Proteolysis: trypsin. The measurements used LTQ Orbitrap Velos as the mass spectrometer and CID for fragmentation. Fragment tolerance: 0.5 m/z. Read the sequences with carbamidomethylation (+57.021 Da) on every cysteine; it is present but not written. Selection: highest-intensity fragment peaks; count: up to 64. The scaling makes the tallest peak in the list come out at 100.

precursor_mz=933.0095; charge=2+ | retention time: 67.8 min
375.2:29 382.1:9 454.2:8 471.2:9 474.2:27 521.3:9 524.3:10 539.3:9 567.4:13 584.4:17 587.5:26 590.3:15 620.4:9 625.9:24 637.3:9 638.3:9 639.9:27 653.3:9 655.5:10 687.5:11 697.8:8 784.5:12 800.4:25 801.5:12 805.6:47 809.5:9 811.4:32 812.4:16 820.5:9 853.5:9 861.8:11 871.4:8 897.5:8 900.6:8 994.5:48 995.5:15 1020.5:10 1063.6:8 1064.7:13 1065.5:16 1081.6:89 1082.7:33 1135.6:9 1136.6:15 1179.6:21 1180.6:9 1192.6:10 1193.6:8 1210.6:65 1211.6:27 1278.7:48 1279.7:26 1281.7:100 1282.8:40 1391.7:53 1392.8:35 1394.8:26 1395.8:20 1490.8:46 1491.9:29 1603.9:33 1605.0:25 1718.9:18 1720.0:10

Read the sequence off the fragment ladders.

The precursor m/z of 933.0095 at charge 2+ translates to a neutral mass of 1864.004 Da.

y series (read from the C-terminus; start 19.018, water plus a proton):
y? 375.2: +356.2 = a stretch of undetermined residues
y? 474.2: +99.0 = V
y? 587.5: +113.3 = L/I
y? 800.4: +212.9 = a gap that fits G + R, or N + V (order open)
y? 994.5: +194.1 = a gap that fits G + H, or P + P (order open)
y? 1081.6: +87.1 = S
y? 1210.6: +129.0 = E
y? 1281.7: +71.1 = A
y? 1394.8: +113.1 = L/I
Interval from the last y ion to the full peptide (MH+): 470.2 = a stretch of undetermined residues

b ions: N-terminus first, starting mass one proton (1.007):
b? 471.2: +470.2 = a stretch of undetermined residues
b? 584.4: +113.2 = L/I
b? 655.5: +71.1 = A
b? 784.5: +129.0 = E
b? 871.4: +86.9 = S
b? 1065.5: +194.1 = a gap that fits G + H, or P + P (order open)
b? 1179.6: +114.1 = N
b? 1278.7: +99.1 = V
b? 1391.7: +113.0 = L/I
b? 1490.8: +99.1 = V
b? 1603.9: +113.1 = L/I
b? 1718.9: +115.0 = D
MH+ - H2O - last b ion: 128.1 = K/Q

Combined: [gap 470.2]LAES[gap 194.1]NVLVLD(K/Q). These steps give only the mass of each gap. Leu and Ile weigh the same, so both are written L.

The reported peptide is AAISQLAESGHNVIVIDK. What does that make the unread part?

- AAISQ: calculated 470.249, observed 470.2
- GH: calculated 194.080, observed 194.1
Its calculated mass is 1864.005 Da, and the precursor gives 1864.004.

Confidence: confident, 99%
Peaks accounted for: 1281.7 y12+ | 1081.6 y10+ | 1210.6 y11+ | 1391.7 b14+ | 994.5 y9+ | 1278.7 b13+ | 805.6 y15++ | 1490.8 b15+ | 1282.8 y12+ M+1 | 1392.8 b14+ M+1 | 1603.9 b16+ | 1082.7 y10+ M+1 | 375.2 y3+ | 1491.9 b15+ M+1 | 1211.6 y11+ M+1 | 474.2 y4+ | 639.9 b13++ | 587.5 y5+ | 1279.7 b13+ M+1 | 1394.8 y13+ | 1605.0 b16+ M+1 | 800.4 y7+ | 1179.6 b12+ | 1395.8 y13+ M+1 | 1718.9 b17+ | 584.4 b6+ | 1065.5 b11+ | 995.5 y9+ M+1 | 590.3 b12++ | 567.4 b6-NH3+ | 784.5 b8+ | 801.5 y7+ M+1 | 655.5 b7+ | 1192.6 y11-H2O+ | 1720.0 b17+ M+1 | 471.2 b5+ | 637.3 b7-H2O+ | 1180.6 b12+ M+1 | 853.5 b9-H2O+ | 1063.6 y10-H2O+ | 871.4 b9+ | 897.5 y17++ | 900.6 a10+ | 454.2 b5-NH3+